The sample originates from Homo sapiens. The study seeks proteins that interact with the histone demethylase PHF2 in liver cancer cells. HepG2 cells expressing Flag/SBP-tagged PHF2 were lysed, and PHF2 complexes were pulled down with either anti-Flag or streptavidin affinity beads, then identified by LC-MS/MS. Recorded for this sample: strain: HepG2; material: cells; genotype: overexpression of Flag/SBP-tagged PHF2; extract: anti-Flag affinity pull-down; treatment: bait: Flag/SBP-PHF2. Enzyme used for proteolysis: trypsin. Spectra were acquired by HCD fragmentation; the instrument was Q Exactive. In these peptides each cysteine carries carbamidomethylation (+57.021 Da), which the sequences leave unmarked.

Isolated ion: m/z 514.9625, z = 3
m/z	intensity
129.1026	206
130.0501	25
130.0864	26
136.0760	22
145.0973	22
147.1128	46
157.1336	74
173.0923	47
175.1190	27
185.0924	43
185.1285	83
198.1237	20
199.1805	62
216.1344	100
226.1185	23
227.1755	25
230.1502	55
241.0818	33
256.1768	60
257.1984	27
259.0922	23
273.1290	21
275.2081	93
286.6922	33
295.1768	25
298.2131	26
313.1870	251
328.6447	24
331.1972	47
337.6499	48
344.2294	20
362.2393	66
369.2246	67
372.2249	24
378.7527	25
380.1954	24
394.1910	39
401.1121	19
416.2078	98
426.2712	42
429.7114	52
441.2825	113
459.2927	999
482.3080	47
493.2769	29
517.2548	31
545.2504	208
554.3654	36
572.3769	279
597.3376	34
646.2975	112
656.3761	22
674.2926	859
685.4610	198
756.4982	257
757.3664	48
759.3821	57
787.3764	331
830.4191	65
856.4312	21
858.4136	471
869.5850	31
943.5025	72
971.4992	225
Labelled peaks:
y1 +K 147.11
y2 +K 275.21
y3 +S 362.24
y4 +P 459.29
y4^2+ 230.15
y5 +I 572.38
y5^2+ 286.69
y6 +I 685.46
y7 +A 756.50
y7^2+ 378.75
y8 +I 869.59
b2 +RV 256.18
b3 +C 416.21
b4 +E 545.25
b4^2+ 273.13
b5 +E 674.29
b5^2+ 337.65
b6 +I 787.38
b6^2+ 394.19
b7 +A 858.41
b7^2+ 429.71
b8 +I 971.50
y1-H2O 129.10
y1-NH3 130.09
y2-H2O 257.20
y3-H2O 344.23
y4-H2O 441.28
y5-H2O 554.37
b5-H2O^2+ 328.64
a4 517.25
a5 646.30
a6 759.38
a7 830.42
a8 943.50
internal-IA-CO 157.13
internal-PS 185.09
internal-IA 185.13
internal-SK-H2O 198.12
internal-II-CO 199.18
internal-SK 216.13
internal-II 227.18
internal-EE-H2O 241.08
internal-EE 259.09
internal-PSK-H2O 295.18
internal-IAI 298.21
internal-PSK 313.19
internal-IPSK 426.27
Match: RVCEEIAIIPSKK (prob. 0.99)
Modified residues: only the fixed ones; Theoretical neutral mass: 1541.8599 Da; Matched intensity: 92%; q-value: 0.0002; From protein: Small ribosomal subunit protein eS17 (RPS17, P08708); Organism: Homo sapiens; Precursor neutral mass: 1541.866 Da; Order taken from the database: R1-V2